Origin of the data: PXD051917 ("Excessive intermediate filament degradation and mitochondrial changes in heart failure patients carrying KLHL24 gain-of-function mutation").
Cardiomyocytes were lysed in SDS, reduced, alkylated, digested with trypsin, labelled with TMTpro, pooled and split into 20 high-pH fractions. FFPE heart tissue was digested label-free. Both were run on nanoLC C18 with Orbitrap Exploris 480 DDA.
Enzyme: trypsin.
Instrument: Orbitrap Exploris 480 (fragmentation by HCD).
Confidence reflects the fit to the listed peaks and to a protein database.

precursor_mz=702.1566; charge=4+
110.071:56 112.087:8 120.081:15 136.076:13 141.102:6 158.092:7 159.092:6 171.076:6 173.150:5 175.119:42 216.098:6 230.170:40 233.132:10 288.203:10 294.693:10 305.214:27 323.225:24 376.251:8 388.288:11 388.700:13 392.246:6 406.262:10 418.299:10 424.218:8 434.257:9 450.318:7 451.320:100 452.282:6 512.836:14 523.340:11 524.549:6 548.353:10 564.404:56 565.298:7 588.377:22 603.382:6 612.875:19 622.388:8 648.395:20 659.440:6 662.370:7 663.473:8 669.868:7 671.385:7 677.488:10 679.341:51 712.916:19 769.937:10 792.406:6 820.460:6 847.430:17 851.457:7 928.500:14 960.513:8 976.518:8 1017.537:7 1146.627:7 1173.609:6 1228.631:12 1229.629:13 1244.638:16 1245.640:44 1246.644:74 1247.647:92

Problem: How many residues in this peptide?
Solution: 18 residues long.

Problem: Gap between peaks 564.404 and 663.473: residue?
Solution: The match is valine (V): gap 99.069, residue mass 99.068.

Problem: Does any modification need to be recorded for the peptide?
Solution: Yes. To be listed: a TMTpro tag on the N-terminus, a TMTpro tag on K4 and a TMTpro tag on K18.

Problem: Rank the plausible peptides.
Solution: (+304.21)-SSLK(+304.21)AEAENTSEVSTVLK(+304.21), 99%

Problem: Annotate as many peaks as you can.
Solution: 305.214 is tag ion, 392.246 is b1+, 451.320 is y1+, 512.836 is b4++, 548.353 is b5++, 564.404 is y2+, 612.875 is b6++, 648.395 is b7++, 663.473 is y3+, 712.916 is b8++, 769.937 is b9++, 820.460 is b10++, 928.500 is b12++
Looks chimeric with: (+304.21)-EMNPALGIDC(+57.02)LHK(+304.21) [z=3] - 565.298 is b2+, 588.377 is y2+, 679.341 is b3+, 847.430 is b5+, 960.513 is b6+, 976.518 is y5+, 1017.537 is b7+, 1146.627 is y7+, 1245.640 is b9+